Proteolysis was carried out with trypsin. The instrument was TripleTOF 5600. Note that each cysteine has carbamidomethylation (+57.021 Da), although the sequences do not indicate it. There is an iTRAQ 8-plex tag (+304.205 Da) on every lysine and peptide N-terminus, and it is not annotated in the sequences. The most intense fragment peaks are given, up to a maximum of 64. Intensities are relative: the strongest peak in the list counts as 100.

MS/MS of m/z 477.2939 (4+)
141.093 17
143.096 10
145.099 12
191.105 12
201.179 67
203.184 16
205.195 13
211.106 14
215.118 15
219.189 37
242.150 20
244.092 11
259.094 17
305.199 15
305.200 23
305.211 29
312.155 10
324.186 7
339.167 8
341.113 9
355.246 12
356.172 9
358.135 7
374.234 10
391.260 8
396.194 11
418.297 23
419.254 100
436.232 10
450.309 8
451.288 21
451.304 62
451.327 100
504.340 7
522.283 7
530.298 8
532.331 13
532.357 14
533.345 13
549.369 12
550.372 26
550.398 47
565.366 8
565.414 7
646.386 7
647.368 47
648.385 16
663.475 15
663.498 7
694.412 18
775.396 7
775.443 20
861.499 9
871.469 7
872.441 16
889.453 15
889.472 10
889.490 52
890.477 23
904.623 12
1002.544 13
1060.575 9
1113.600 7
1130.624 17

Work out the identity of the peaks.
y1 +K = 451.327; y3 +LV = 663.475; y6 +GAL = 904.623; b1 +N = 419.254; b2 +L = 532.331; b3 +D = 647.368; b5 +QN = 889.472; b6 +I = 1002.544; b8 +GA = 1130.624; b5-H2O = 871.469; b5-NH3 = 872.441; b8-NH3 = 1113.600; a1 = 391.260; a2 = 504.340; int IGA = 242.150; int DQN = 358.135

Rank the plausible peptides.
  NLDQNIGALLVK (prob. 0.99)

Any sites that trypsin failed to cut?
No missed cleavages.

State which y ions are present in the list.
y1, y3 and y6.

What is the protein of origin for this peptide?
NADP-dependent oxidoreductase domain-containing protein (Ahy_A06g027506, A0A445CNX1), residues 627 to 638.